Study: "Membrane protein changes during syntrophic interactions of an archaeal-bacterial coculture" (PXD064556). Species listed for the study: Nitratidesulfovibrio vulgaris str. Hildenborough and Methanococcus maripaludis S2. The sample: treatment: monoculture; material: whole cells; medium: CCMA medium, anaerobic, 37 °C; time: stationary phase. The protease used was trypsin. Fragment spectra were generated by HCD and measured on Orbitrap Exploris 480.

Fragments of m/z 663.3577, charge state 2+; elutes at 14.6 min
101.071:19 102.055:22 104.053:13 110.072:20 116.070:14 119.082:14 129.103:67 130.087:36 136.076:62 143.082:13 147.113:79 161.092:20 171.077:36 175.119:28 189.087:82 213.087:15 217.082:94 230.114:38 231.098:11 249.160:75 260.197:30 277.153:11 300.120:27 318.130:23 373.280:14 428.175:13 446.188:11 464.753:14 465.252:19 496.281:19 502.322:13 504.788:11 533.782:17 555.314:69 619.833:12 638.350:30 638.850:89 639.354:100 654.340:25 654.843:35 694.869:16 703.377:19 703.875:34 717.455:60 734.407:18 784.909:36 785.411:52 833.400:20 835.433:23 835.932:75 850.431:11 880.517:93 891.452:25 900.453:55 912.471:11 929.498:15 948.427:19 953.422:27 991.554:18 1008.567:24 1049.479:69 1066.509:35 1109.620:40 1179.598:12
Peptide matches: {"SETQYSKELIK": 0.99}
Chemical formula: C58H96N14O21; Theoretical neutral mass: 1324.6874 Da; Error: +10.1 ppm; Intensity explained: 56%; Bonds covered: 9 of 10; Protein match: Conserved hypothetical archaeal protein (MMP1217, Q6LXX8); Protein's organism: Methanococcus maripaludis; Residues whose order the peaks leave open: S6-K7
Assignments: imm. Q at 101.071 | imm. E at 102.055 | y1-H2O at 129.103 | y1-NH3 at 130.087 | imm. Y at 136.076 | y1 at 147.113 | a2 at 189.087 | int(ET-H2O) at 213.087 | b2 at 217.082 | int(TQ) at 230.114 | int(ET) at 231.098 | y2 at 260.197 | b3-H2O at 300.120 | b3 at 318.130 | y3 at 373.280 | b4-H2O at 428.175 | b4 at 446.188 | y8-NH3 2+ at 496.281 | y4 at 502.322 | y8 2+ at 504.788 | y9 2+ at 555.314 | y10 2+ at 619.833 | parent-H2O 2+ at 654.340 | parent-NH3 2+ at 654.843 | y6 at 717.455 | y7 at 880.517 | b8 at 953.422 | y8-NH3 at 991.554 | y8 at 1008.567 | b9-NH3 at 1049.479 | b9 at 1066.509 | y9 at 1109.620 | b10 at 1179.598